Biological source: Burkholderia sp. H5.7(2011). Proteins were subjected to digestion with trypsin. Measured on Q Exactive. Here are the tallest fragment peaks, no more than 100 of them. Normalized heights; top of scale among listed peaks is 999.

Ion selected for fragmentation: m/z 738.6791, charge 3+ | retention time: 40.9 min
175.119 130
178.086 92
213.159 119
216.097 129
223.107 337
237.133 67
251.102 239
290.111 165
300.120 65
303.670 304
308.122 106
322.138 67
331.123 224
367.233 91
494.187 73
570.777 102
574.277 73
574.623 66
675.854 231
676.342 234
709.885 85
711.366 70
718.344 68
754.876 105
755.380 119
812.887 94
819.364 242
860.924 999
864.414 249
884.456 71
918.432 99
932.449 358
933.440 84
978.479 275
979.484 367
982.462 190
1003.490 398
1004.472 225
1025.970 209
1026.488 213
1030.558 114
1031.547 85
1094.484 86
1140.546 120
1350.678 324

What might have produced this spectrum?
YSGADPDSAPLHALGSGQWER (confidence 0.99)

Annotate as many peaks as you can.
[(860.924, "y16 2+"), (1003.490, "y9"), (932.449, "y8"), (223.107, "a2"), (1350.678, "y12"), (819.364, "y7"), (251.102, "b2"), (675.854, "y12 2+"), (331.123, "int(SGAD)"), (1025.970, "y20 2+"), (982.462, "y19 2+"), (290.111, "b3-H2O"), (175.119, "y1"), (216.097, "int(SGA)"), (1140.546, "y10"), (755.380, "y14 2+ isotope"), (308.122, "b3"), (754.876, "y14 2+"), (570.777, "y10 2+"), (918.432, "y17 2+"), (494.187, "b5"), (711.366, "y13 2+")]